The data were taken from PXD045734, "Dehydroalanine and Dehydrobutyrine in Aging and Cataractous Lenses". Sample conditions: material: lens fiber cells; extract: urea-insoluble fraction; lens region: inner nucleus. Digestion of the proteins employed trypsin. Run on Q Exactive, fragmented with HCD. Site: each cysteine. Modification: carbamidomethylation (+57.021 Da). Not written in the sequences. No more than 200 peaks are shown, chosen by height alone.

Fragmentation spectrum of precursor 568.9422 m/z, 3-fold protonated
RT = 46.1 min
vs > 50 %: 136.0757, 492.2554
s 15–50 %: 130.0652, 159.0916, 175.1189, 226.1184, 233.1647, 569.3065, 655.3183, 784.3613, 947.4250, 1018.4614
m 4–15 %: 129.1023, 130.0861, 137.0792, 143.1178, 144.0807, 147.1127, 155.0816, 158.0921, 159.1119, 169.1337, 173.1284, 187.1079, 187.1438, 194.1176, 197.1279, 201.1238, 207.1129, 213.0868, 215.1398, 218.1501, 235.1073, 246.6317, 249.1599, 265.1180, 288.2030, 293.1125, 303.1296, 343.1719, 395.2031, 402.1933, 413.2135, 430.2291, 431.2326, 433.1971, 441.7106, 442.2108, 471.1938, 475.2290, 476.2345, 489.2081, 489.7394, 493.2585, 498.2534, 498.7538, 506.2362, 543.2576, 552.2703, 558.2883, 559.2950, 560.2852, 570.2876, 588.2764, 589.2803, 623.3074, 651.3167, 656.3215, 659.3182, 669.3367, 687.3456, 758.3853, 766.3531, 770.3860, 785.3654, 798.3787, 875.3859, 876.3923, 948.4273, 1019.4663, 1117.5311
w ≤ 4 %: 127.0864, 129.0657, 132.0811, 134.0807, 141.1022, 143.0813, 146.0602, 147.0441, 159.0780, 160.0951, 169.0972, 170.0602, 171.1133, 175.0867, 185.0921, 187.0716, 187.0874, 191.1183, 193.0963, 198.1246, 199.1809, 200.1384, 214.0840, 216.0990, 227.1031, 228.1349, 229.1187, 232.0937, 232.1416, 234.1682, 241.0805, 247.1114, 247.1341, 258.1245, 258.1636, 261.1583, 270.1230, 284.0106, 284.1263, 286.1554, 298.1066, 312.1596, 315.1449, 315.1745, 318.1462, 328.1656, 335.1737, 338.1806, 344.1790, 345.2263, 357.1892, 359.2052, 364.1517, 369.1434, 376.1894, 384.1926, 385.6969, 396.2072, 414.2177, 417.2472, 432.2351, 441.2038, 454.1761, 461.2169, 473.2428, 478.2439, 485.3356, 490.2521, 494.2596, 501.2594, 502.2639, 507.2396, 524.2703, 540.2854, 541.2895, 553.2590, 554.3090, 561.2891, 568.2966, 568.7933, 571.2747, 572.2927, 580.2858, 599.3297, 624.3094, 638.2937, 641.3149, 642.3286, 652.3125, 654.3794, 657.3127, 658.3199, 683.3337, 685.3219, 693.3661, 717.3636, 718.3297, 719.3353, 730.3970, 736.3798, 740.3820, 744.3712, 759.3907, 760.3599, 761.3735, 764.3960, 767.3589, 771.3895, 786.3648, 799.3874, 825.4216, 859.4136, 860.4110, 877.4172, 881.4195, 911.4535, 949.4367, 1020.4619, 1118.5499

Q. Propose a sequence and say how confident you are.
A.
- VSSGAWVAYQ(+0.98)YPGYR: secure, 99%

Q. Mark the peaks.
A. {"175.1189": "y1", "338.1806": "y2", "395.2031": "y3", "492.2554": "y4", "246.6317": "y4²⁺", "655.3183": "y5", "328.1656": "y5²⁺", "784.3613": "y6", "947.4250": "y7", "1018.4614": "y8", "1117.5311": "y9", "187.1079": "b2", "402.1933": "b5", "588.2764": "b6", "687.3456": "b7", "758.3853": "b8", "158.0921": "y1-NH3", "475.2290": "y4-NH3", "638.2937": "y5-NH3", "169.0972": "b2-H2O", "669.3367": "b7-H2O", "159.1119": "a2", "560.2852": "a6", "127.0864": "internal PG-CO", "129.0657": "internal GA", "143.1178": "internal VA-CO", "155.0816": "internal PG", "171.1133": "internal VA", "207.1129": "internal AY-CO", "214.0840": "internal SSG-H2O", "216.0990": "internal SGA", "232.0937": "internal SSG", "235.1073": "internal AY", "258.1245": "internal AW", "265.1180": "internal YQ(+0.98)-CO", "286.1554": "internal WV", "293.1125": "internal YQ(+0.98)", "303.1296": "internal SSGA", "315.1449": "internal GAW", "318.1462": "internal YPG", "357.1892": "internal AWV", "364.1517": "internal AYQ(+0.98)", "136.0757": "Imm-Y", "159.0916": "Imm-W", "137.0792": "Imm-Y M+1", "160.0951": "Imm-W M+1", "247.1341": "y4²⁺ M+1", "396.2072": "y3 M+1", "476.2345": "y4-NH3 M+1", "493.2585": "y4 M+1", "494.2596": "y4 M+2", "561.2891": "a6 M+1", "589.2803": "b6 M+1", "656.3215": "y5 M+1", "759.3907": "b8 M+1", "785.3654": "y6 M+1", "786.3648": "y6 M+2", "948.4273": "y7 M+1", "949.4367": "y7 M+2", "1019.4663": "y8 M+1", "1020.4619": "y8 M+2"}